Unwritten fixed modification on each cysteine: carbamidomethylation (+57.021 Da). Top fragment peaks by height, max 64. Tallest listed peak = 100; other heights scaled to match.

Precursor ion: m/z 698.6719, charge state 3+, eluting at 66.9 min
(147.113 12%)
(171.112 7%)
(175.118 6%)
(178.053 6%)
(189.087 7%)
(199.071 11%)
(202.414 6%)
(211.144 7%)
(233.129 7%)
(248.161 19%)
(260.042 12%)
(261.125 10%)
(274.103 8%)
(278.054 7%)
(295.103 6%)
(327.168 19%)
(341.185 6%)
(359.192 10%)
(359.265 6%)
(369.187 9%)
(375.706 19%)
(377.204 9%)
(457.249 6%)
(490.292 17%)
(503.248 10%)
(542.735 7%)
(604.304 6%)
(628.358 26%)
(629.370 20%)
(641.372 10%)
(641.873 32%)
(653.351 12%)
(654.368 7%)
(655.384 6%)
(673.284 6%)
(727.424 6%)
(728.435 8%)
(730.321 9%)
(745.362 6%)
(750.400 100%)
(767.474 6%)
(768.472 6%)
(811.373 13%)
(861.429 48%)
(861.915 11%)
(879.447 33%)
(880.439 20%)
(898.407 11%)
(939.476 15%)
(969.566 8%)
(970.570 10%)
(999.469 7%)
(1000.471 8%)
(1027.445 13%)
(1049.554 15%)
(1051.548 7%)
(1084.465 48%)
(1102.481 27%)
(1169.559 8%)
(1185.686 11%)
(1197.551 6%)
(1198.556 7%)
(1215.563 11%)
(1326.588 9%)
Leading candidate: ESGVGREGGSEGIEPYLETK (prob. 99%)
Molecular formula: C88H140N24O35
Calculated monoisotopic mass: 2092.9913 Da
Mass error: +1.2 ppm
Matched intensity: 61%
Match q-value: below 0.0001
Species: Bacillus atrophaeus
Precursor neutral mass: 2092.994 Da
Identified fragments: [(750.40, "y6"), (861.43, "y16²⁺"), (1084.47, "b12-H2O"), (879.45, "y7"), (1102.48, "b12"), (375.71, "y6²⁺"), (248.16, "y2"), (490.29, "y4"), (1049.55, "y9"), (939.48, "y18²⁺"), (811.37, "b9-H2O"), (1027.45, "b11-H2O"), (653.35, "y5"), (147.11, "y1"), (898.41, "b10-H2O"), (1215.56, "b13"), (199.07, "b2-H2O"), (503.25, "IEPY internal"), (359.19, "y3-H2O"), (261.13, "PY internal"), (1326.59, "b14-H2O"), (377.20, "y3"), (274.10, "b3"), (171.11, "GI internal"), (189.09, "a2"), (1198.56, "b13-H2O+i"), (542.74, "b12-H2O²⁺"), (233.13, "PY-CO internal"), (1197.55, "b13-H2O")]

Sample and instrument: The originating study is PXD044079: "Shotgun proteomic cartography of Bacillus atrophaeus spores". The origin of the sample is Bacillus atrophaeus ATCC 9372. Sample conditions: strain: ATCC 9372; material: spores; extract: SDS-PAGE single band, trypsin digest. The proteins were cleaved with trypsin. The instrument was Q Exactive HF.